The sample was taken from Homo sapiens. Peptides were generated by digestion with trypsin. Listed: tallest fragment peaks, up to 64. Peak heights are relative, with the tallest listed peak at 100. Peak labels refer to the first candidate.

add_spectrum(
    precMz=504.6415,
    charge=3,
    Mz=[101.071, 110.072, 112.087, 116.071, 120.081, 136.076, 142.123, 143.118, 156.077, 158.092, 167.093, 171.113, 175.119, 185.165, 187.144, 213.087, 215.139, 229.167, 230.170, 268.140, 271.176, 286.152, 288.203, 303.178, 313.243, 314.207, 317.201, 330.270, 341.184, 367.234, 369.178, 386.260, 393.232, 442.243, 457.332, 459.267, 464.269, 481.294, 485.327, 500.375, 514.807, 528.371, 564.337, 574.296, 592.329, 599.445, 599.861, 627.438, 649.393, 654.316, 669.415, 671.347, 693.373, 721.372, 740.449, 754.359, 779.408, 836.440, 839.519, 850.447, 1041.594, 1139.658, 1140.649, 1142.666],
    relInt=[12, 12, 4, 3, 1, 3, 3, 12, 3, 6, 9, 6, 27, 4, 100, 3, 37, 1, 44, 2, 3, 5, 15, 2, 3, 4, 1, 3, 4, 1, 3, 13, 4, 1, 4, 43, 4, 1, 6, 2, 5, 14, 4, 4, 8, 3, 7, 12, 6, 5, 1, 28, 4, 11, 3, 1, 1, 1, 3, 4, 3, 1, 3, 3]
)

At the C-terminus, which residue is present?
Arginine, symbol R.

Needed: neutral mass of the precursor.
1510.903 Da, i.e. (m/z − 1.00728) × 3.

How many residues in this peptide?
12 amino acid residues.

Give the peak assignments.
101.071 immonium Q
112.087 immonium R-17
143.118 int(VA-28)
158.092 y1-17
171.113 int(VA)
175.119 y1
187.144 a2
213.087 int(PD)
215.139 b2
230.170 whole tag
286.152 y2-17
303.178 y2
314.207 b3
367.234 b4-18
369.178 int(PDGV)
442.243 y4-17
457.332 int(VK[TMT6plex])
459.267 y4
514.807 y7^2+
528.371 int(AVK[TMT6plex])
564.337 y8^2+
574.296 y5
599.861 y9^2+
627.438 int(VAVK[TMT6plex])
649.393 y10^2+
654.316 y6-17
669.415 int(VK[TMT6plex]PD)
671.347 y6

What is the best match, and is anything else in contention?
TLVAVK[TMT6plex]PDGVQR
Confidence: 0.99

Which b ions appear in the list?
b2 and b3.